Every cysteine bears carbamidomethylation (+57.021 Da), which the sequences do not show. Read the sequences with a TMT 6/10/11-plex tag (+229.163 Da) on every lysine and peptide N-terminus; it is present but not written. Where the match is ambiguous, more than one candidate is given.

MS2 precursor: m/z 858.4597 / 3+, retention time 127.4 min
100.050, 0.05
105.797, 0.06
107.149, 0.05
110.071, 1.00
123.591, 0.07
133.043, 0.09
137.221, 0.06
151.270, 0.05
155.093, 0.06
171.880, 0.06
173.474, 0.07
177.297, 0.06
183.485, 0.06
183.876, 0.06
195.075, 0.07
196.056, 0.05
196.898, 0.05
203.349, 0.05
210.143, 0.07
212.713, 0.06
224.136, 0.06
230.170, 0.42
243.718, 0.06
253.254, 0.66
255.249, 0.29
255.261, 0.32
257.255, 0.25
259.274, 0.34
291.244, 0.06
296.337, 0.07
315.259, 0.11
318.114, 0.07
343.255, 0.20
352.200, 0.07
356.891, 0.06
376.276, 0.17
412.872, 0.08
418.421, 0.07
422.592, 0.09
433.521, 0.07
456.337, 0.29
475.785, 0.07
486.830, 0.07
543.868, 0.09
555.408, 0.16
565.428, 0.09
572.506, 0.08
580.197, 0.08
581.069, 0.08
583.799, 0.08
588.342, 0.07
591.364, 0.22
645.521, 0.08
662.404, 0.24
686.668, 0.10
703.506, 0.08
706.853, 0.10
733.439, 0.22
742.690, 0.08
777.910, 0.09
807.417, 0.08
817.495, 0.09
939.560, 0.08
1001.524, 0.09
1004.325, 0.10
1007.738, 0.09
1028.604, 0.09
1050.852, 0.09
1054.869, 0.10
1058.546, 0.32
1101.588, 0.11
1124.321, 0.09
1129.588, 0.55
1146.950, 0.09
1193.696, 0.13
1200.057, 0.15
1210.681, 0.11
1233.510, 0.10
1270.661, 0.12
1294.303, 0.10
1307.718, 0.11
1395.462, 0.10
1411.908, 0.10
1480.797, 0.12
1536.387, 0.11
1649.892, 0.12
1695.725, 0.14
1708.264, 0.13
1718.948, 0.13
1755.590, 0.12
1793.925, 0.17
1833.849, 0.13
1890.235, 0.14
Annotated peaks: y_1 at 376.276 | y_3 at 591.364 | y_4 at 662.404 | y_5 at 733.439 | y_10 at 1307.718 | b_1 at 343.255 | b_2 at 456.337 | b_3 at 555.408 | b_8 at 1001.524 | b_9 at 1058.546 | b_10 at 1129.588 | y_13-H2O^2+ at 777.910 | a_1 at 315.259 | a_10 at 1101.588 | Imm-H at 110.071 | Imm-C(cam) at 133.043 | intact tag at 230.170
Match: ILVCGGGN[+0.9840]GAHCLSTLAASQK (prob. 95%)
Elemental formula: C103[13C]8H187N29[15N]2O34S2
Theoretical neutral mass: 2572.3507 Da
Precursor mass error: +2.5 ppm
Share of listed intensity explained: 36%
Bonds covered: 11 of 20
From protein: Opine dehydrogenase domain-containing protein (MGAL_10B022200, A0A8B6EE00)
Species: Mytilus galloprovincialis

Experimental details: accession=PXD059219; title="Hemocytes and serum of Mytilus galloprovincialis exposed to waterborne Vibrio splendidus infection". The sample comes from Mytilus galloprovincialis. Conditions of this sample: run type: fraction series; material: hemocytes; tmt mix: 5 control and 5 Vibrio splendidus infected pools; fraction: high pH fraction 7. The protein sample was treated with trypsin for digestion. The measurements were made on LTQ Orbitrap Elite.